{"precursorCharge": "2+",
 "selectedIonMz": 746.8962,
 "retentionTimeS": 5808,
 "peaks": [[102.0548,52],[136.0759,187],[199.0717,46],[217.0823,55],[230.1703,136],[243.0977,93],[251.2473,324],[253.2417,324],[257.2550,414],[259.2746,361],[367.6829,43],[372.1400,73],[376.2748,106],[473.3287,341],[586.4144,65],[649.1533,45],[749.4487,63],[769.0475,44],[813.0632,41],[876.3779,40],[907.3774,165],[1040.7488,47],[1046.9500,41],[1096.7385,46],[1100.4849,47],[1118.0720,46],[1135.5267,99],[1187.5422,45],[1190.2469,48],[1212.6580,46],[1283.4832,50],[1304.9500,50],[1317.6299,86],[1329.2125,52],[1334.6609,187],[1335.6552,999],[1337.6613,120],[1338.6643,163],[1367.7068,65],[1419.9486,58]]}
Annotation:
y2: 473.3287
Y immonium: 136.0759
b7: 907.3774
whole tag: 230.1703
y1: 376.2748
b2: 243.0977
b3: 372.1400
y3: 586.4144
E immonium: 102.0548
b9-NH3: 1100.4849
Peptide: [Acetyl]-AEESEYRIPK[TMT6plex] 99%
PTMs: acetylation on the N-terminus and a TMT 6/10/11-plex tag on K10
Chemical formula: C63[13C]4H106N15[15N]O22
Calculated mass: 1491.7772 Da
Precursor mass error: +0.4 ppm
Matched intensity: 24%
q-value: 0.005
Protein's organism: Mytilus galloprovincialis
Neutral mass: 1491.778 Da
Stretches of unproven order: A1-E2, S4-R7

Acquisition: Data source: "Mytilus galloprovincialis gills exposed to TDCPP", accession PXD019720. The sample material stems from Mytilus galloprovincialis. Recorded for this sample: run type: fraction series; material: gills; mixed conditions: control, solvent control (acetone) and TDCPP 10 µg/L at 7 and 28 days; extract: high pH reversed-phase peptide fraction; fraction: fraction 1. Enzyme used for proteolysis: trypsin. Instrument = LTQ Orbitrap Elite.